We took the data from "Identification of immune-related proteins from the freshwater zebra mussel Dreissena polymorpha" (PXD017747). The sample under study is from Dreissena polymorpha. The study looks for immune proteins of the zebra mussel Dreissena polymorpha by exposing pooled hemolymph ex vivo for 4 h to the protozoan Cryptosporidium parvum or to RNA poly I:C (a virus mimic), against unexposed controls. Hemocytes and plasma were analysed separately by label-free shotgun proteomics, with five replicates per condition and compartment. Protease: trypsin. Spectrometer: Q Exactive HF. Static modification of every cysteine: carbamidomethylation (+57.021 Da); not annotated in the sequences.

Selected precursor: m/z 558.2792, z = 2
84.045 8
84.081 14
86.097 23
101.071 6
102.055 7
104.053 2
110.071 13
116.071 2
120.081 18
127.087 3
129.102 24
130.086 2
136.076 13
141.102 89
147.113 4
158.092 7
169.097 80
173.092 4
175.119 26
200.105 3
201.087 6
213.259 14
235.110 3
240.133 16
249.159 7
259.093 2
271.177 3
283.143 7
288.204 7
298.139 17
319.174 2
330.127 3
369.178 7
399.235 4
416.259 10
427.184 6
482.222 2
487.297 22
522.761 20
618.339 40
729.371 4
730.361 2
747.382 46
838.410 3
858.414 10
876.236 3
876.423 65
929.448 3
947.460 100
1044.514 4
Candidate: APAEEMAQLR 0.99
PTMs: none
Mass error: -0.2 ppm
Cleavages seen: 9 of 9
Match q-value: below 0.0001
Source protein: Piwi (DPMN_150059, A0A9D4J1P3)
Residues: 100-109
Species: Dreissena polymorpha
Precursor neutral mass: 1114.544 Da
Residues the ladder does not order: none
Matched peaks: 947.460 [y(8)], 141.102 [a(2)], 169.097 [b(2)], 876.423 [y(7)], 747.382 [y(6)], 618.339 [y(5)], 175.119 [y(1)], 86.097 [imm L/I], 487.297 [y(4)], 522.761 [y(9) 2+], 298.139 [internal-PAE], 240.133 [b(3)], 416.259 [y(3)], 858.414 [y(7)-H2O], 84.045 [imm E-H2O], 102.055 [imm E], 158.092 [y(1)-NH3], 369.178 [b(4)], 288.204 [y(2)], 101.071 [imm Q], 427.184 [internal-PAEE], 201.087 [internal-AE], 1044.514 [y(9)], 173.092 [internal-AE-CO], 399.235 [y(3)-NH3], 729.371 [y(6)-H2O], 271.177 [y(2)-NH3], 330.127 [internal-AEE], 929.448 [y(8)-H2O], 200.105 [internal-AQ], 259.093 [internal-EE], 730.361 [y(6)-NH3], 104.053 [imm M]